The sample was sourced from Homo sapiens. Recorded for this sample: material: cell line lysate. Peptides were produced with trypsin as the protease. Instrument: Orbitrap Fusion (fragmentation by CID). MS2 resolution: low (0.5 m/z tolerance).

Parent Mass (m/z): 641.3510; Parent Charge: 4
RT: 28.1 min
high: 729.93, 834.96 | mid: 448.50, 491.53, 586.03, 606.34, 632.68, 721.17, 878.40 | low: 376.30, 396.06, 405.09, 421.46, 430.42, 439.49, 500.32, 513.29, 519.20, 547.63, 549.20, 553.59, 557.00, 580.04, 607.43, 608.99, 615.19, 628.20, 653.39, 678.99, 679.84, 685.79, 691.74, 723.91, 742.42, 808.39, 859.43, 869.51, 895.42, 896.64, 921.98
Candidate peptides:
* (+229.16)-IDGNLVVRPYTPISSDDDK(+229.16) [99%]
Mods: a TMT 6/10/11-plex tag on the N-terminus and a TMT 6/10/11-plex tag on K19 | Precursor mass error: +0.2 ppm | Intensity explained: 51% | Backbone bonds with an ion: 8 of 18 | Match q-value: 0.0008 | Taxon: Homo sapiens | Measured neutral mass: 2561.375 Da
Explained peaks: 376.30 = y1 | 491.53 = y2 | 606.34 = y3 | 808.39 = y5 | 895.42 = y6 | 448.50 = y6++ | 742.42 = b5 | 549.20 = b8++ | 678.99 = b10++ | 834.96 = b13++ | 878.40 = b14++ | 430.42 = a2 | 721.17 = y4 or b11-NH3++ | 607.43 = y3 isotope